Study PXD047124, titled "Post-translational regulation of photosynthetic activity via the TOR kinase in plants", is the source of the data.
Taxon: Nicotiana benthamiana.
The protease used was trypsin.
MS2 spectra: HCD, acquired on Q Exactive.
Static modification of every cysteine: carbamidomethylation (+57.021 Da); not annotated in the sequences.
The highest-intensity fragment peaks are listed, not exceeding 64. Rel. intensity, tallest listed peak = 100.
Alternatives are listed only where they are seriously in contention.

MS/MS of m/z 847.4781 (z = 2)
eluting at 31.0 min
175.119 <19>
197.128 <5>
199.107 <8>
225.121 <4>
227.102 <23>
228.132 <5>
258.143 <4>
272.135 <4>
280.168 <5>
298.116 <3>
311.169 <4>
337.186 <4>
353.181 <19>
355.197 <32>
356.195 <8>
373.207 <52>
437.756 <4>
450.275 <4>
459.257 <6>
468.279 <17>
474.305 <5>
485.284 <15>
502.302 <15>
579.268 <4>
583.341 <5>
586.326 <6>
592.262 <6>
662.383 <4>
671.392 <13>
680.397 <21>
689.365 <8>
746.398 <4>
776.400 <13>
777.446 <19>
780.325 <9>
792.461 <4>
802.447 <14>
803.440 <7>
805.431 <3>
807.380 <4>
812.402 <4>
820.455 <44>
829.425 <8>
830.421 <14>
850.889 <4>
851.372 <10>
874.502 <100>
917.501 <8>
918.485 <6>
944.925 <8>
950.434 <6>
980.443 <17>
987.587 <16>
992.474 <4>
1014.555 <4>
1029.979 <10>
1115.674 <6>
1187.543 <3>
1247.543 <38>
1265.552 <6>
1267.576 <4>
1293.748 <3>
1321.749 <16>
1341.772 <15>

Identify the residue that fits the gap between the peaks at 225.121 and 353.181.
The peaks are 128.060 apart, matching glutamine (Q) with residue mass 128.059.

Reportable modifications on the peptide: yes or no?
Yes. The peptide carries the following: cyclisation to pyroglutamate on the N-terminus.

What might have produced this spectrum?
(-17.03)-QLQPEKLPPPPLPEK
Match probability: 0.99

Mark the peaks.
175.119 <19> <none>
197.128 <5> <a2>
199.107 <8> <PE-CO internal>
225.121 <4> <b2>
227.102 <23> <PE internal>
228.132 <5> <none>
258.143 <4> <y2-H2O>
272.135 <4> <none>
280.168 <5> <none>
298.116 <3> <none>
311.169 <4> <none>
337.186 <4> <none>
353.181 <19> <b3>
355.197 <32> <y3-H2O>
356.195 <8> <none>
373.207 <52> <y3>
437.756 <4> <y8++>
450.275 <4> <none>
459.257 <6> <b8++>
468.279 <17> <y4-H2O>
474.305 <5> <none>
485.284 <15> <y9-H2O++>
502.302 <15> <PPPPL internal>
579.268 <4> <b5>
583.341 <5> <y5>
586.326 <6> <none>
592.262 <6> <none>
662.383 <4> <y6-H2O>
671.392 <13> <y12++>
680.397 <21> <y6>
689.365 <8> <b6-H2O>
746.398 <4> <none>
776.400 <13> <none>
777.446 <19> <y7>
780.325 <9> <none>
792.461 <4> <a7>
802.447 <14> <b7-H2O>
803.440 <7> <b7-NH3>
805.431 <3> <none>
807.380 <4> <none>
812.402 <4> <none>
820.455 <44> <b7>
829.425 <8> <none>
830.421 <14> <none>
850.889 <4> <none>
851.372 <10> <none>
874.502 <100> <y8>
917.501 <8> <b8>
918.485 <6> <none>
944.925 <8> <none>
950.434 <6> <none>
980.443 <17> <none>
987.587 <16> <y9>
992.474 <4> <none>
1014.555 <4> <b9>
1029.979 <10> <none>
1115.674 <6> <y10>
1187.543 <3> <none>
1247.543 <38> <none>
1265.552 <6> <none>
1267.576 <4> <none>
1293.748 <3> <a12>
1321.749 <16> <b12>
1341.772 <15> <y12>

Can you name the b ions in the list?
b2, b3, b5, b7, b8, b9 and b12.